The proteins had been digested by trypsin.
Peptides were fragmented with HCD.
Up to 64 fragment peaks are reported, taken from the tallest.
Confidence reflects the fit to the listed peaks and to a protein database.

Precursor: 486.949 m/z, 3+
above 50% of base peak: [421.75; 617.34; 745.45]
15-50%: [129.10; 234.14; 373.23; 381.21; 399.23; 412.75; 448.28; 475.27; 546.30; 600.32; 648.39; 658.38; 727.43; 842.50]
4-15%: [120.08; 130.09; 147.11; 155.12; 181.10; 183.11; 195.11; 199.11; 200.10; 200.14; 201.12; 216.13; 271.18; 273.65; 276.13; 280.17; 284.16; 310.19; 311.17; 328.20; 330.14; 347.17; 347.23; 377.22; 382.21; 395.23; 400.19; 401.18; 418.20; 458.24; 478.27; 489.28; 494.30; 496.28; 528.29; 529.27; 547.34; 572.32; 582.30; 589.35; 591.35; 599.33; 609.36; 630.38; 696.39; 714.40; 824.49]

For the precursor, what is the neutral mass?
Multiplying (m/z − 1.00728) by 3 gives a neutral mass of 1457.825 Da.

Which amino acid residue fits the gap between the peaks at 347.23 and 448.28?
The step is 101.05; threonine (T) has residue mass 101.05 and matches it.

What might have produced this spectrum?
KAQFAAPPTVTISK, 99%

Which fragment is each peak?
{"b6": 617.34, "y7": 745.45, "y8^2+": 421.75, "b5": 546.30, "b4": 475.27, "y7-18": 727.43, "y8-18^2+": 412.75, "y2": 234.14, "y6": 648.39, "y1-18": 129.10, "y7^2+": 373.23, "y4": 448.28, "y8": 842.50, "y8-18": 824.49, "internal-AQF": 347.17, "b6-18": 599.33, "y6-18": 630.38, "b3": 328.20, "a6": 589.35, "y1": 147.11, "y3": 347.23, "b3-18": 310.19, "y2-18": 216.13, "internal-PP": 195.11, "internal-PT": 199.11, "b2": 200.14, "immonium F": 120.08, "y1-17": 130.09, "internal-AQ": 200.10, "internal-QF": 276.13, "b3-17": 311.17, "b5^2+": 273.65, "b5-17": 529.27, "b7": 714.40, "b5-18": 528.29, "internal-PT-18": 181.10, "internal-PPTV": 395.23, "internal-PPTVT": 496.28, "b2-17": 183.11, "internal-PPTVTI": 609.36, "b4-17": 458.24, "internal-TV": 201.12}